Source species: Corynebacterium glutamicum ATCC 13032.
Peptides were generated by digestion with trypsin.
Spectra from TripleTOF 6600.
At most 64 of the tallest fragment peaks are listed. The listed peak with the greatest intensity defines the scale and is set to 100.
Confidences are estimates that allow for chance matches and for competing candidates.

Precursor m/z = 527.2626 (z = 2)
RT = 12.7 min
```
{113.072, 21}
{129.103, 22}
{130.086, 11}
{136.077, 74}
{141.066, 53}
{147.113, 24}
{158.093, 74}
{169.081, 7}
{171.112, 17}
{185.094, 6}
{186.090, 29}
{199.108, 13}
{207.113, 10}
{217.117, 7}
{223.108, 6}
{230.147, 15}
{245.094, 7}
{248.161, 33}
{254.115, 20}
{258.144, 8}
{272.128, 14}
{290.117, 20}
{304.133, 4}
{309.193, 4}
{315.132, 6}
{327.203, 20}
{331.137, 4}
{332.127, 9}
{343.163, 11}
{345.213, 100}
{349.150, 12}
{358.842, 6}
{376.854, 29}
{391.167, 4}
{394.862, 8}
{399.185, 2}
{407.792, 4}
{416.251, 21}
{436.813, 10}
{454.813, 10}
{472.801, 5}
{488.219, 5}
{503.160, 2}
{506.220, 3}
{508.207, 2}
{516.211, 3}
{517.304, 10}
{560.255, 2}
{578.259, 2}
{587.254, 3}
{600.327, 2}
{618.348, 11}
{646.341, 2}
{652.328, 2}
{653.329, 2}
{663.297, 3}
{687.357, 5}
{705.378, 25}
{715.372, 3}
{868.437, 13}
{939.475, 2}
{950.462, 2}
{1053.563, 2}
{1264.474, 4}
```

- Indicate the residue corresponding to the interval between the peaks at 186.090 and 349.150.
  The spacing comes out at 163.060. That corresponds to tyrosine (Y), residue mass 163.063.

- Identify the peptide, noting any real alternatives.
  NAYSTTAPTK (confident, 99%)

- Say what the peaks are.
  345.213 → y3
158.093 → a2
136.077 → immonium Y
248.161 → y2
186.090 → b2
705.378 → y7
147.113 → y1
129.103 → y1-18
416.251 → y4
327.203 → y3-18
171.112 → internal-PT-28
230.147 → y2-18
199.108 → internal-PT
868.437 → y8
349.150 → b3
130.086 → y1-17
618.348 → y6
517.304 → y5
332.127 → b3-17
687.357 → y7-18
331.137 → b3-18
939.475 → y9
600.327 → y6-18

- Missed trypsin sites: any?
  Missed cleavages: none.

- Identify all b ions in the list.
  b2 and b3.

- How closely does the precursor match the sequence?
  We calculate m/z 527.2642, so the error is -3.0 ppm.